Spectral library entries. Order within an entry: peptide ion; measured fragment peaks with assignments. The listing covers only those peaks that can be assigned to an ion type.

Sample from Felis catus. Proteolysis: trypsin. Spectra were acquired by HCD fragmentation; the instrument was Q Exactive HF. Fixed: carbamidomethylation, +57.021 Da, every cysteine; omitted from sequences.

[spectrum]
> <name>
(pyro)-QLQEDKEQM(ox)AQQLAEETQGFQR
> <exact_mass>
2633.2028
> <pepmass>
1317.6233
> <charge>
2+
mass/charge	Int.	label
197.1288	11	a2
225.1238	10	b2
244.1299	13	internal DK
258.1090	20	internal QE
286.1501	11	y2-17
303.1786	22	y2
353.1824	70	b3
450.2462	14	y3
482.2205	18	b4
507.2678	51	y4
597.2471	17	b5
635.3281	29	y5
736.3760	54	y6
836.3798	36	b7-18
854.3897	48	b7
865.4186	45	y7
982.4451	26	b8
987.4855	20	y17-64(2+)
994.4604	46	y8
1019.4893	12	y17(2+)
1048.4778	10	y9-17
1065.4958	100	y9
1178.5806	62	y10
1200.5333	11	b10
1285.6122	57	parent-64(2+)
1289.6193	18	y11-17
1306.6427	50	y11
1417.6764	14	y12-17
1434.7010	45	y12
1505.7375	63	y13
1588.7778	48	y14-64
1652.7780	14	y14
1716.8301	35	y15-64
1780.8184	10	y15
1845.8856	37	y16-64
1909.8579	11	y16
Match confidence: very strong

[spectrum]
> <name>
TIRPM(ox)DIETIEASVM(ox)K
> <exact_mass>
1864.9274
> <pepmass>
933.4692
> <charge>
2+
mass/charge	Int.	label
129.1026	59	y1-18
130.0866	26	y1-17
147.1129	50	y1
187.1445	19	a2
230.1503	77	y2-64
276.1379	17	y2-18
294.1486	80	y2
329.2187	23	y3-64
371.2412	29	b3
393.2179	16	y3
416.2531	20	y4-64
487.2886	17	y5-64
528.2681	32	b9-18(2+)
537.2699	28	b9(2+)
584.8082	16	b10-18(2+)
658.3304	22	b11(2+)
666.3557	17	b6-64
730.3557	18	b6
901.4733	100	parent-64(2+)
972.4880	20	b8
1055.5164	18	b9-18
1073.5350	34	b9
1186.6152	16	b10
1315.6605	21	b11
1409.7224	19	b13-64
1455.7109	16	b13-18
1473.7111	18	b13
Match confidence: very strong